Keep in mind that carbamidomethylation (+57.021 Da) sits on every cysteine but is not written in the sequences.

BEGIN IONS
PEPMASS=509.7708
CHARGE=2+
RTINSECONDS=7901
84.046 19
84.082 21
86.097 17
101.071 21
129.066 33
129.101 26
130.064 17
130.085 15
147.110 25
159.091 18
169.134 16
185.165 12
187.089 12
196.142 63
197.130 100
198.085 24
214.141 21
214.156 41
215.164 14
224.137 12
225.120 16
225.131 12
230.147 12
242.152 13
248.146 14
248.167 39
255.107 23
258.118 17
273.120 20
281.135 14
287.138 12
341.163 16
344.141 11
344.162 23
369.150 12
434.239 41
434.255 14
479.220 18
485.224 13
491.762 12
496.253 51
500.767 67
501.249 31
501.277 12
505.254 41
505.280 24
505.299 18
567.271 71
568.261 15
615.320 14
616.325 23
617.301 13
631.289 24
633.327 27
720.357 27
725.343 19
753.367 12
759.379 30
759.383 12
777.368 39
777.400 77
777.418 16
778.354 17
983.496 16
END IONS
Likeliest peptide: QIGSQAWTK, probability 0.99
Molecular formula: C45H71N13O14 | Calculated monoisotopic mass: 1017.5243 Da | Intensity explained: 57% | Bonds covered: 7 of 8 | Protein: Transferrin receptor protein 1 (tfrc.L, A0A1L8G9X7) | Residues: 537-545 | Observed mass: 1017.527 Da | Order not fixed by the main ion series: Q1-I2
Explained peaks: Imm-Q-NH3 (84.046) | Imm-K-NH3 (84.082) | Imm-L/I (86.097) | a1 (101.071) | y1-H2O (129.101) | y1-NH3 (130.085) | y1 (147.110) | Imm-W (159.091) | a2 (214.156) | a2 isotope (215.164) | b2-H2O (224.137) | b2-NH3 (225.120) | y2-H2O (230.147) | b2 (242.152) | y2 (248.167) | internal-GSQ-H2O (255.107) | internal-GSQ (273.120) | internal-SQA (287.138) | internal-GSQA (344.162) | y3 (434.239) | b5-H2O (496.253) | prec-H2O^2 (500.767) | prec-NH3^2 (501.249) | y4 (505.280) | b6-H2O (567.271) | b6-NH3 (568.261) | y5-H2O (615.320) | y5-NH3 (616.325) | y5 (633.327) | y6 (720.357) | b7-H2O (753.367) | y7-H2O (759.379) | y7 (777.400)

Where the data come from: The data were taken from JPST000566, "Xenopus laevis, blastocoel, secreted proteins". The sample under study is from Xenopus laevis. Proteome analysis of blastocoel fluid from Xenopus laevis embryos to identify secreted proteins, using sensitive nanoLC-MS/MS with miniaturized spray columns. The protease here was trypsin.